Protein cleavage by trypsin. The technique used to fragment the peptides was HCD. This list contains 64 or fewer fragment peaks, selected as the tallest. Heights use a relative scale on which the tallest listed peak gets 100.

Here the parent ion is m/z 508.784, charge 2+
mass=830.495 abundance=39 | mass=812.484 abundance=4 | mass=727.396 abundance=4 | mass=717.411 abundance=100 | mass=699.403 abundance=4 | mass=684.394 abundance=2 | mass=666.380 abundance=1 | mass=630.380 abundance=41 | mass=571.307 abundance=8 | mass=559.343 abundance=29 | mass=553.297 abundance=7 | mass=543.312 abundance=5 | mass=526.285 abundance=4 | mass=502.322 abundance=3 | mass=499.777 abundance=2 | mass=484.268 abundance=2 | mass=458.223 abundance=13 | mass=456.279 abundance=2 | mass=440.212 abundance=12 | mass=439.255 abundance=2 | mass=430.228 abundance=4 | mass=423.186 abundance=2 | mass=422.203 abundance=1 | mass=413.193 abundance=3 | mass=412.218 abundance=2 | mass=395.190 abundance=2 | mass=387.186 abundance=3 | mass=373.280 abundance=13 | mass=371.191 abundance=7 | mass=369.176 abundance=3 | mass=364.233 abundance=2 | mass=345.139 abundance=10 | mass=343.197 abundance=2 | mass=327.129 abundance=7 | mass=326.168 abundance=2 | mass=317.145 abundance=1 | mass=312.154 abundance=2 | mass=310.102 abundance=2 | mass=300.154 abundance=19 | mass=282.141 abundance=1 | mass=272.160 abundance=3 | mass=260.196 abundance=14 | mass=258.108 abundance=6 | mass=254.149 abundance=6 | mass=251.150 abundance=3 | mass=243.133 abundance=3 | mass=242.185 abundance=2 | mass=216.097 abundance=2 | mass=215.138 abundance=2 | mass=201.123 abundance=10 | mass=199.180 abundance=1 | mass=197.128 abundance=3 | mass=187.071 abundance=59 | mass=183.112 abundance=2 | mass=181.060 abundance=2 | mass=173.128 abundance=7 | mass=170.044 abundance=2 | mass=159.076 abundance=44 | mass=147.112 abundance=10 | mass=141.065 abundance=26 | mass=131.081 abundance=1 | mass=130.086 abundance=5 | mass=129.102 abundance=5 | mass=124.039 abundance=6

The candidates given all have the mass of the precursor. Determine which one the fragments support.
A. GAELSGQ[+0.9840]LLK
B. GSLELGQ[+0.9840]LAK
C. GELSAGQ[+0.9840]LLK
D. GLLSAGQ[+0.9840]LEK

(C)
Looking at matched b and y ions, we get 8 for A, 3 for B, 12 for C and 1 for D.

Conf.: 99%
Assignments: y1-H2O = 129.102 | y1-NH3 = 130.086 | y1 = 147.112 | a2 = 159.076 | internal-LS-CO = 173.128 | internal-LS-H2O = 183.112 | b2 = 187.071 | internal-LS = 201.123 | internal-EL-CO = 215.138 | internal-SAG = 216.097 | y2-H2O = 242.185 | internal-EL = 243.133 | internal-AGQ[+0.9840] = 258.108 | y2 = 260.196 | a3 = 272.160 | b3-H2O = 282.141 | b3 = 300.154 | internal-SAGQ[+0.9840] = 345.139 | b4-H2O = 369.176 | internal-AGQ[+0.9840]L = 371.191 | y3 = 373.280 | b4 = 387.186 | a5 = 430.228 | b5-H2O = 440.212 | b5 = 458.223 | p-H2O++ = 499.777 | y4 = 502.322 | y5 = 559.343 | y6 = 630.380 | y7-H2O = 699.403 | y7 = 717.411 | y8-H2O = 812.484 | y8 = 830.495